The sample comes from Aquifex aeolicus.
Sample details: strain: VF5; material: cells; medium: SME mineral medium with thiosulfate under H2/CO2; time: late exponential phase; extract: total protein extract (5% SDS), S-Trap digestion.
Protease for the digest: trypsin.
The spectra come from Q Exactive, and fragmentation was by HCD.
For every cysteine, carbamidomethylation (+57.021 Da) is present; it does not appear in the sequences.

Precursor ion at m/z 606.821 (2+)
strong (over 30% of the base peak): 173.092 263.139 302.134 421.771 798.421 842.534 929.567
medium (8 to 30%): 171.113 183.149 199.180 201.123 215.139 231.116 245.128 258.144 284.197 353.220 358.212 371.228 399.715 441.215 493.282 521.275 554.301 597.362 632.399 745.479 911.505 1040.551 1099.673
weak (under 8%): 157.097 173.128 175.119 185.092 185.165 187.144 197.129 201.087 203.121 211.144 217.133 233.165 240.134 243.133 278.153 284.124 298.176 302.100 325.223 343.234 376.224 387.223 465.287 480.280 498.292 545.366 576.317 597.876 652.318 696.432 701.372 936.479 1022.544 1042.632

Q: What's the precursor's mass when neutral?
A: 1211.627 Da; that is (m/z − 1.00728) times 2.

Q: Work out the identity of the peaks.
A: y2 278.153, y3 441.215, y4 554.301, y5 701.372, y6 798.421, y6^2+ 399.715, y7 911.505, y8 1040.551, b2 173.092, b3 302.134, y8-H2O 1022.544, b3-H2O 284.124, internal IPF 358.212, internal PFIY 521.275, internal PFIYM 652.318

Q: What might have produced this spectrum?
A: TAEIPFIYMK
P(correct): 99%

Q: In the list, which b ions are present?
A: b2 and b3.

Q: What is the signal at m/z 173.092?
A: Identity of m/z 173.092: b2 - the first 2 residues (TA), charge 1+.